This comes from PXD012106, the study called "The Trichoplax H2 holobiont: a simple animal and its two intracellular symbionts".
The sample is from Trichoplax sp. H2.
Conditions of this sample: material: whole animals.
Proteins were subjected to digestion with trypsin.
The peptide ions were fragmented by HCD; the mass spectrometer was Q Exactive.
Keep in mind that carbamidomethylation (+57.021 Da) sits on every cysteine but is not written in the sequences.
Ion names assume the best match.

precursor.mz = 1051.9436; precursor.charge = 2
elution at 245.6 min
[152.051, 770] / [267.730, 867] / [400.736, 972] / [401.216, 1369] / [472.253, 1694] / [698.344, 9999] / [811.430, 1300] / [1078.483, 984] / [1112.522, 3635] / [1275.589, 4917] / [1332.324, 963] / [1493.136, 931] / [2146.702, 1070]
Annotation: y_3 401.216; y_4 472.253; y_6 698.344; y_7 811.430; y_10 1112.522; y_11 1275.589
Peptide candidates:
1. DDGTFYEYGEDIPEAPER	90%
Modified residues: none
Chemical formula: C92H127N21O36
Calculated mass: 2101.8753 Da
Precursor mass error: -1.2 ppm
Protein match: Asparagine--tRNA ligase, cytoplasmic (TRIADDRAFT_38262, B3S7Y6)
Neutral mass: 2101.873 Da
Residues the ladder does not order: D1-E7, G9-D11, P13-E14, P16-R18